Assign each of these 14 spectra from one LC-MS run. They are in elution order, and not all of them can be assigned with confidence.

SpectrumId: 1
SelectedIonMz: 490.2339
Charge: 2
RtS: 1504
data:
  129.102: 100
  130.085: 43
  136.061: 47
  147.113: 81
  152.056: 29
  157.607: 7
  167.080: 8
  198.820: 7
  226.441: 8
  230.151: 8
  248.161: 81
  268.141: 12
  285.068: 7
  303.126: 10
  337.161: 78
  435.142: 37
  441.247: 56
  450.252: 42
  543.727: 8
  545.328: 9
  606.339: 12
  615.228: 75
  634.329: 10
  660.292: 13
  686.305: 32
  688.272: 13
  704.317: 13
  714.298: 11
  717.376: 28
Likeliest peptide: [Gln->pyro-Glu]-QRS[Phospho]PTVTK 99%
Matched intensity: 68%
Taxon: Mus musculus
Peak identities:
y_1-H2O 129.102
y_1-NH3 130.085
y_1 147.113
y_2-H2O 230.151
y_2 248.161
b_2 268.141
b_3-H3PO4 337.161
b_3 435.142
parent-H3PO4²⁺ 441.247
y_5 545.328
b_5-H2O 615.228
b_6-H3PO4 634.329
b_6-H2O 714.298

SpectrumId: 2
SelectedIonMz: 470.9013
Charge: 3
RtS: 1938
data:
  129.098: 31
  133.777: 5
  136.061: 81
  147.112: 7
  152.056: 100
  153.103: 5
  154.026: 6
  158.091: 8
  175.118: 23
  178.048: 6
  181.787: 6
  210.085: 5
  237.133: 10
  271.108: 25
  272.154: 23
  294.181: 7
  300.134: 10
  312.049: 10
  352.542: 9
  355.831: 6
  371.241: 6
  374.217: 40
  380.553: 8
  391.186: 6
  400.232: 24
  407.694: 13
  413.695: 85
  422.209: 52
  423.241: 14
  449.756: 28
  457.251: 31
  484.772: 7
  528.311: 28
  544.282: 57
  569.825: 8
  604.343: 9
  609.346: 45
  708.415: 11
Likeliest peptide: SST[Phospho]PLHVHTVPR 70%; else S[Phospho]STPLHVHTVPR 20%; else SS[Phospho]TPLHVHTVPR 10%
Same sequence; the site is what is uncertain.
Taxon: Mus musculus
Peak identities, taking the likeliest candidate:
y_1-NH3 158.091
y_1 175.118
y_9³⁺ 352.542
y_3 371.241
y_7²⁺ 423.241
y_9²⁺ 528.311
y_10-H3PO4²⁺ 569.825
y_5 609.346
y_6 708.415

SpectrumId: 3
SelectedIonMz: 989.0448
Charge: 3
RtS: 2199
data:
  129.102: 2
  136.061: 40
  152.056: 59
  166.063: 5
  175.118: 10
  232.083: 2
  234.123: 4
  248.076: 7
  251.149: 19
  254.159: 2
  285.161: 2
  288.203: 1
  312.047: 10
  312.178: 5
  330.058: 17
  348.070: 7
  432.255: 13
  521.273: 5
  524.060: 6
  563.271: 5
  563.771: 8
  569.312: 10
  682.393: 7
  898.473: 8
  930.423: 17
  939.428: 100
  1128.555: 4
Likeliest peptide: LHNENAEM[Oxidation]DS[Phospho]DSSS[Phospho]SGTETDLHGSLR 10%; else LHNENAEM[Oxidation]DS[Phospho]DSS[Phospho]SSGTETDLHGSLR 10%; else LHNENAEM[Oxidation]DS[Phospho]DS[Phospho]SSSGTETDLHGSLR 10%; else LHNENAEM[Oxidation]DSDS[Phospho]SS[Phospho]SGTETDLHGSLR 10%
Same sequence; the site is what is uncertain.
Peak identities, taking the likeliest candidate:
y_1 175.118
b_2 251.149
y_5²⁺ 285.161
y_2 288.203
y_4 432.255
y_5 569.312
y_6 682.393
y_8 898.473
y_10 1128.555

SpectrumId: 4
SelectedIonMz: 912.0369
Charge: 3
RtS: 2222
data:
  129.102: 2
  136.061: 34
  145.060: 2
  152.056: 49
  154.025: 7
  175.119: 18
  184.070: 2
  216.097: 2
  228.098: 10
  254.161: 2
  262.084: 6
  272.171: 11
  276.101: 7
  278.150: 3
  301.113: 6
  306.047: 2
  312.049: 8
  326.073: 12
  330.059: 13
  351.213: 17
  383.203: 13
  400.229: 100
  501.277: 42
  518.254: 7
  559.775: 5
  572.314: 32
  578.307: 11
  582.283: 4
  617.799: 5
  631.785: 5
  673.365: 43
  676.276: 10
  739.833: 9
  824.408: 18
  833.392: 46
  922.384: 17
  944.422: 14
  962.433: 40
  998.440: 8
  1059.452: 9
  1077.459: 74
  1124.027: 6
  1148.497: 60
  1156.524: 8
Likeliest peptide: SGT[Phospho]PPRPGS[Phospho]VTNM[Oxidation]QADEC[Carbamidomethyl]TATPQR 80%; else SGT[Phospho]PPRPGSVT[Phospho]NM[Oxidation]QADEC[Carbamidomethyl]TATPQR 10%; else S[Phospho]GTPPRPGS[Phospho]VTNM[Oxidation]QADEC[Carbamidomethyl]TATPQR 5%
Same sequence; the site is what is uncertain.
Taxon: Mus musculus
Peak identities, taking the likeliest candidate:
b_2 145.060
y_1 175.119
int. TN 216.097
b_3-H3PO4 228.098
int. PR 254.161
int. NM[Oxidation] 262.084
int. M[Oxidation]Q 276.101
y_5-NH3²⁺ 278.150
b_3 326.073
int. PPR 351.213
y_3-NH3 383.203
y_3 400.229
y_4 501.277
y_5 572.314
b_6-H3PO4 578.307
y_6 673.365
b_6 676.276
y_7 833.392
y_8-H2O 944.422
y_8 962.433
b_10-H3PO4 998.440
y_9-H2O 1059.452
y_9 1077.459
y_10 1148.497

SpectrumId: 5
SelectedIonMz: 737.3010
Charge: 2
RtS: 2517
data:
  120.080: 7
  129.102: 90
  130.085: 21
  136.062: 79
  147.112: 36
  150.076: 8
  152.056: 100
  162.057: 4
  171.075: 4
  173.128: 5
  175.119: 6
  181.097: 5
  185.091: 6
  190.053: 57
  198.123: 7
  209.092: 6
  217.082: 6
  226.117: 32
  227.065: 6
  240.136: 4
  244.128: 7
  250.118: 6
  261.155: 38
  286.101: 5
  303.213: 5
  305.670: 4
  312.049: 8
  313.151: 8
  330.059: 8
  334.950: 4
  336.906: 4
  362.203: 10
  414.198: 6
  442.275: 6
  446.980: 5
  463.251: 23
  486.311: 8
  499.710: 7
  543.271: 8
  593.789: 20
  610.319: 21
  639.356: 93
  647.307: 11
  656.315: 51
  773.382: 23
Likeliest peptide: [Acetyl]-M[Oxidation]TDS[Phospho]KYFTTNK 90%; else [Acetyl]-M[Oxidation]T[Phospho]DSKYFTTNK 10%
Same sequence; the site is what is uncertain.
Matched intensity: 42%
Taxon: Mus musculus
Peak identities, taking the likeliest candidate:
immonium F 120.080
y_1-H2O 129.102
y_1-NH3 130.085
y_1 147.112
a_1 162.057
b_1 190.053
y_2-NH3 244.128
y_2 261.155
y_3 362.203
y_4 463.251
y_9-H3PO4²⁺ 543.271
y_10-H3PO4²⁺ 593.789
y_5 610.319
y_6 773.382

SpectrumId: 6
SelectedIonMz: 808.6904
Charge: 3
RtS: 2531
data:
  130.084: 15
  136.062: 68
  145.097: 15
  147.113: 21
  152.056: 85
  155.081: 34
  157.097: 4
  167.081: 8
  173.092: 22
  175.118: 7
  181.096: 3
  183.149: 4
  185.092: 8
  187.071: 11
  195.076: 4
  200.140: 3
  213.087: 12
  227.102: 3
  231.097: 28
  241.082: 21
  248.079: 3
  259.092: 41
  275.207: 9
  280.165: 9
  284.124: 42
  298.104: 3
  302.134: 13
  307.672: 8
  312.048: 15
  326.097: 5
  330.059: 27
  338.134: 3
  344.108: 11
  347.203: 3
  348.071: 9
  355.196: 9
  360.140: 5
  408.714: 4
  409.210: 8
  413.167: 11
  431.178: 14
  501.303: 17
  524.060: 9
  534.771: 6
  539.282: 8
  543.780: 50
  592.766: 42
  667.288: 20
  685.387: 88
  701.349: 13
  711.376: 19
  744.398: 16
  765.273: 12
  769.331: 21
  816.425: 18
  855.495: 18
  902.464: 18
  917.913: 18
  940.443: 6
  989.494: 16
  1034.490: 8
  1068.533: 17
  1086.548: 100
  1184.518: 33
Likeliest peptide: EEPLS[Phospho]EEEPC[Carbamidomethyl]TSTAVPSPEKK 85%
Matched intensity: 27%
Taxon: Mus musculus
Peak identities:
y_1-NH3 130.084
y_1 147.113
a_2 231.097
b_2-H2O 241.082
b_2 259.092
y_2 275.207
b_3-H2O 338.134
int. PEK 355.196
y_4 501.303
int. PSPEK 539.282
b_6-H3PO4 667.288
y_6 685.387
y_13²⁺ 701.349
b_6 765.273
y_8 855.495
y_19-H3PO4²⁺ 1034.490

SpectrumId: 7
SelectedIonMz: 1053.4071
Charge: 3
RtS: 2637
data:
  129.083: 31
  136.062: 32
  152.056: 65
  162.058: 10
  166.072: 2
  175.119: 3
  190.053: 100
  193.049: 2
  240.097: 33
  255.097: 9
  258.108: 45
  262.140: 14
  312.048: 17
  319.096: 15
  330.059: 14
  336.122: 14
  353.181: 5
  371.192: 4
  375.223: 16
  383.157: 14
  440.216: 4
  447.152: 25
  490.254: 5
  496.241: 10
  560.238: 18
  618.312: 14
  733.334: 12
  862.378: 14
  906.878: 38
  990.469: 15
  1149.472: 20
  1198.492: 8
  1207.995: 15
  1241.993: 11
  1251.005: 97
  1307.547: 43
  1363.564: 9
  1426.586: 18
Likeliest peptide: [Acetyl]-M[Oxidation]EQLSDEEIDHGAEEDS[Phospho]DKEDQDLDK 85%
Matched intensity: 68%
Taxon: Mus musculus
Peak identities:
a_1 162.058
b_1 190.053
int. EQ-H2O 240.097
b_2-CH4SO 255.097
int. EQ 258.108
y_2 262.140
b_2 319.096
int. EQL-H2O 353.181
int. EQL 371.192
y_3 375.223
b_3-CH4SO 383.157
b_3 447.152
y_4 490.254
b_4-CH4SO 496.241
b_4 560.238
y_5 618.312
y_6 733.334
y_7 862.378
y_16-H3PO4²⁺ 906.878
y_8 990.469
y_22-H3PO4²⁺ 1251.005
y_23-H3PO4²⁺ 1307.547

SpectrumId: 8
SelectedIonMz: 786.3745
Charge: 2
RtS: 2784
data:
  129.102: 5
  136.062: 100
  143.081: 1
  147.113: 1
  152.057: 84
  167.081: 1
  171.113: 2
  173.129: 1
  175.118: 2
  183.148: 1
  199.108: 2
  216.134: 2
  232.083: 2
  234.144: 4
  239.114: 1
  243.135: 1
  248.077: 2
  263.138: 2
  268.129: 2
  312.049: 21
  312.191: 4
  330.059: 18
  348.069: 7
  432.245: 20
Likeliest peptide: TPLSQSM[Oxidation]S[Phospho]VLPTSK 40%; else TPLS[Phospho]QSM[Oxidation]SVLPTSK 25%; else TPLSQS[Phospho]M[Oxidation]SVLPTSK 25%
Same sequence; the site is what is uncertain.
Taxon: Mus musculus
Peak identities, taking the likeliest candidate:
y_1-H2O 129.102
y_1 147.113
a_2 171.113
b_2 199.108
y_2-H2O 216.134
y_2 234.144
b_3 312.191
y_4 432.245

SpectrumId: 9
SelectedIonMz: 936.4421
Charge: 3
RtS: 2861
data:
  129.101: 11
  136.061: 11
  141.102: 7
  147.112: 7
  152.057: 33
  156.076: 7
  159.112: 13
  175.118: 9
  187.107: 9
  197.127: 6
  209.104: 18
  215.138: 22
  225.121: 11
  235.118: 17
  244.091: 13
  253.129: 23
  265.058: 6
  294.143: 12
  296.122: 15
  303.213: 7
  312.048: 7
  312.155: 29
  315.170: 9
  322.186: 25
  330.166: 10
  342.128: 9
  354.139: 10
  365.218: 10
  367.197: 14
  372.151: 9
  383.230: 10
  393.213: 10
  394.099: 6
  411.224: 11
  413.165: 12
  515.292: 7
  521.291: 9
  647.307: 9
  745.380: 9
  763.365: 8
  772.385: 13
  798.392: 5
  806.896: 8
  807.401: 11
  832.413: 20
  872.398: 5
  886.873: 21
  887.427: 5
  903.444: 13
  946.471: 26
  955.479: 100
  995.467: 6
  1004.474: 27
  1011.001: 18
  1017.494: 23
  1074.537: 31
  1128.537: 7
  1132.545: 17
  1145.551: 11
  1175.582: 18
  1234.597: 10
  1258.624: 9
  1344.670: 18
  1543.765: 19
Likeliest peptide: ELSVQDQPSLS[Phospho]PTSLQNASSHTTTAK 90%
Matched intensity: 42%
Taxon: Mus musculus
Peak identities:
y_1-H2O 129.101
y_1 147.112
a_2 215.138
b_2-H2O 225.121
b_3-H2O 312.155
b_3 330.166
int. QDQ 372.151
b_4-H2O 411.224
y_5 521.291
y_7 745.380
y_15²⁺ 772.385
y_16-H3PO4²⁺ 806.896
y_16-H3PO4²⁺ 13C 807.401
y_8 832.413
y_9 903.444
y_19-H3PO4²⁺ 955.479
y_19-H2O²⁺ 995.467
y_19²⁺ 1004.474
y_10 1017.494
y_11 1145.551
y_12 1258.624
y_15 1543.765

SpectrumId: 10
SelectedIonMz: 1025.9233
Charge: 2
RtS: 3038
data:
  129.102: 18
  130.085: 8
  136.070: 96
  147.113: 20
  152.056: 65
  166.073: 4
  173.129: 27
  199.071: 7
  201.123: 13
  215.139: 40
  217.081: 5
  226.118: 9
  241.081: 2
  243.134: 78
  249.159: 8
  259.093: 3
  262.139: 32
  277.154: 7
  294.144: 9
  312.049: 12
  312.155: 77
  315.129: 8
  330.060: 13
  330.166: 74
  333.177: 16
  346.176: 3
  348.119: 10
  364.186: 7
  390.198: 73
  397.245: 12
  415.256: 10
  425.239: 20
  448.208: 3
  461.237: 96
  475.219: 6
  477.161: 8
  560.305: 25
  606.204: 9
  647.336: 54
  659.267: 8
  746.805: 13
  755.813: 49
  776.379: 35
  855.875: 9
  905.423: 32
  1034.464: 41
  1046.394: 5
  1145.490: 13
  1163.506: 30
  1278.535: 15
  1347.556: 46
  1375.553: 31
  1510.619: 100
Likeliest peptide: LESLYS[Phospho]DEEEESVAGADK 99%
Matched intensity: 77%
Taxon: Mus musculus
Peak identities:
y_1-H2O 129.102
y_1-NH3 130.085
y_1 147.113
int. SL-CO 173.129
int. ES-H2O 199.071
int. SL 201.123
a_2 215.139
int. ES 217.081
int. EE-H2O 241.081
b_2 243.134
int. LY-CO 249.159
int. EE 259.093
y_2 262.139
int. LY 277.154
b_3-H2O 312.155
int. AGAD 315.129
b_3 330.166
y_3 333.177
int. SLY-H2O 346.176
int. SLY 364.186
y_4 390.198
b_4-H2O 425.239
y_5 461.237
y_6 560.305
y_7 647.336
y_14-H3PO4²⁺ 755.813
y_8 776.379
y_16-H3PO4²⁺ 855.875
y_9 905.423
y_10 1034.464
y_11-H2O 1145.490
y_11 1163.506
y_12 1278.535
y_13-H3PO4 1347.556
y_14-H3PO4 1510.619

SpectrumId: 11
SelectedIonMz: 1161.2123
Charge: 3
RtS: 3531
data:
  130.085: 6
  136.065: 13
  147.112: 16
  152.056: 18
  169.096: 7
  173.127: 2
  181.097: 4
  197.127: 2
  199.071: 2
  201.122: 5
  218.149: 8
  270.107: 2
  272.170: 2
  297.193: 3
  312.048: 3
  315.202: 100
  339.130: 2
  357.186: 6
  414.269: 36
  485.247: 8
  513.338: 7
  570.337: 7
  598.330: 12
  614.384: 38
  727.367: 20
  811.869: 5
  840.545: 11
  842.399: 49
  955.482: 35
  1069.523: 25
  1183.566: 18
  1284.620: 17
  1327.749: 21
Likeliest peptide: RAEQIEDINNTGTESAS[Phospho]EEGDDSLLITVVPAK 40%; else RAEQIEDINNTGTES[Phospho]ASEEGDDSLLITVVPAK 35%; else RAEQIEDINNTGT[Phospho]ESASEEGDDSLLITVVPAK 15%; else RAEQIEDINNTGTESASEEGDDS[Phospho]LLITVVPAK 5%
Same sequence; the site is what is uncertain.
Taxon: Mus musculus
Peak identities, taking the likeliest candidate:
y_1-NH3 130.085
y_1 147.112
int. PA 169.096
int. VP 197.127
y_2-NH3 201.122
y_2 218.149
y_3-H2O 297.193
y_3 315.202
b_3 357.186
y_4 414.269
b_4 485.247
y_5 513.338
a_5 570.337
b_5 598.330
y_6 614.384
b_6 727.367
y_8 840.545
b_7 842.399
b_8 955.482
b_9 1069.523
b_10 1183.566
b_11 1284.620
y_13 1327.749

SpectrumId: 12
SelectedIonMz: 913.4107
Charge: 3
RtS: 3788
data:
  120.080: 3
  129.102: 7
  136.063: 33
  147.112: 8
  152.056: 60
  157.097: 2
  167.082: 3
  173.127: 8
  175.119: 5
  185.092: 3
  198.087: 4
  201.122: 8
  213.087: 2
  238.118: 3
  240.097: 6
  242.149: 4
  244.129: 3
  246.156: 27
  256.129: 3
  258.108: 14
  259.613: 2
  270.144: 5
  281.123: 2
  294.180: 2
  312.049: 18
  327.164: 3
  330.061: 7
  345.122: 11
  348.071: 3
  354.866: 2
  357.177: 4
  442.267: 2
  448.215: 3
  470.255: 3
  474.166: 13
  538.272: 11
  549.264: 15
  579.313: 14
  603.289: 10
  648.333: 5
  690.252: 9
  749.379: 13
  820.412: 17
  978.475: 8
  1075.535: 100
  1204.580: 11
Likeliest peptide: S[Phospho]QM[Oxidation]EFSISSLSIQEPSAATVTSDAR 60%; else SQM[Oxidation]EFSISSLS[Phospho]IQEPSAATVTSDAR 10%; else SQM[Oxidation]EFS[Phospho]ISSLSIQEPSAATVTSDAR 10%; else SQM[Oxidation]EFSIS[Phospho]SLSIQEPSAATVTSDAR 10%
Same sequence; the site is what is uncertain.
Taxon: Mus musculus
Peak identities, taking the likeliest candidate:
immonium F 120.080
int. PS-CO 157.097
int. PS-H2O 167.082
int. SI-CO 173.127
y_1 175.119
int. PS 185.092
b_2-H3PO4 198.087
int. SI 201.122
int. PSA-H2O 238.118
int. QE-H2O 240.097
int. IQ 242.149
int. AAT 244.129
y_2 246.156
int. PSA 256.129
int. QE 258.108
int. PSAA 327.164
b_3-H3PO4 345.122
int. LSIQ 442.267
y_4 448.215
b_4-H3PO4 474.166
y_11²⁺ 538.272
y_5 549.264
y_6 648.333
y_7 749.379
y_8 820.412
y_11 1075.535
y_12 1204.580

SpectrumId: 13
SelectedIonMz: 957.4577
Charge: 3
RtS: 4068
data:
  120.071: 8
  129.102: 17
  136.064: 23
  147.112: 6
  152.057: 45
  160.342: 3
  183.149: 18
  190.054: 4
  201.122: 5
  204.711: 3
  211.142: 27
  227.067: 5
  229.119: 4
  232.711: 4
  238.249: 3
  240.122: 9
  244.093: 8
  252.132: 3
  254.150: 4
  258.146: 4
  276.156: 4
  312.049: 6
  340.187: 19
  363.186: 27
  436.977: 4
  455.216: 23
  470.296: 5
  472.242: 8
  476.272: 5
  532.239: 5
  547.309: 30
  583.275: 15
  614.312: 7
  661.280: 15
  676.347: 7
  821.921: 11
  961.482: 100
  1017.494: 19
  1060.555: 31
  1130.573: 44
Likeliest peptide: LS[Phospho]ADYEKVELPLEDQVGDLEALSEK 99%
Matched intensity: 72%
Taxon: Mus musculus
Peak identities:
y_1-H2O 129.102
y_1 147.112
int. LS 201.122
int. VE 229.119
int. DQ 244.093
b_3-H3PO4 254.150
y_2-H2O 258.146
y_2 276.156
int. ELP 340.187
y_3 363.186
int. PLED 455.216
int. KVEL 470.296
y_9-H2O²⁺ 472.242
y_4 476.272
b_5-H3PO4 532.239
y_5 547.309
int. PLEDQ 583.275
b_11-H3PO4²⁺ 614.312
b_6-H3PO4 661.280
y_6 676.347
y_15²⁺ 821.921
y_9 961.482
b_9-H3PO4 1017.494
y_10 1060.555
b_10-H3PO4 1130.573

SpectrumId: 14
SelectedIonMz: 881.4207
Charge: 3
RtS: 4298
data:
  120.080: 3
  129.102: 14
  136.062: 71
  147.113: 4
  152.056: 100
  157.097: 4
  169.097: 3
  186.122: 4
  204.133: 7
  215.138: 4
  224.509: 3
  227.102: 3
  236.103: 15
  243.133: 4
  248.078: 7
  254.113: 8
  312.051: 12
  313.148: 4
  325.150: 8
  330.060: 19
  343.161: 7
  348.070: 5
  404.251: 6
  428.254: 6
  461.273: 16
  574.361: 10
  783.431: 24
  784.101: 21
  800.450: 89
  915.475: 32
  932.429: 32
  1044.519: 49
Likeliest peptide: YDLESAS[Phospho]AILPSSALEDPELGSLGK 30%; else YDLES[Phospho]ASAILPSSALEDPELGSLGK 30%; else YDLESASAILPSS[Phospho]ALEDPELGSLGK 15%; else YDLESASAILPS[Phospho]SALEDPELGSLGK 10%
Same sequence; the site is what is uncertain.
Taxon: Mus musculus
Peak identities, taking the likeliest candidate:
y_1-H2O 129.102
y_1 147.113
y_2-H2O 186.122
y_2 204.133
int. LE-CO 215.138
int. PE 227.102
int. LE 243.133
int. PSSA 343.161
y_4 404.251
y_5 461.273
y_6 574.361
y_8-NH3 783.431
y_8 800.450
y_9 915.475
b_9-H3PO4 932.429
y_10 1044.519

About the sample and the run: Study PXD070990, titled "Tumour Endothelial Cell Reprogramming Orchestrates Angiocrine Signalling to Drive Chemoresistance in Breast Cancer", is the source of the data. The biological material was derived from Mus musculus. The study asks how doxorubicin-induced reprogramming of tumour endothelial cells alters angiocrine signalling and promotes chemoresistance in the MMTV-PyMT mouse breast cancer model. For phosphoproteomics, MMTV-PyMT tumour-derived cancer cells were primed with conditioned media from tumour endothelial cells treated with vehicle or doxorubicin, then treated with vehicle (PBS) or doxorubicin for 45 minutes or 2 days. Recorded for this sample: strain: MMTV-PyMT tumour-derived cancer cells; material: cultured tumour epithelial cells; time: 2 days; extract: phosphopeptides (TiO2 enrichment). Proteins were digested with trypsin. Spectrometer: Q Exactive.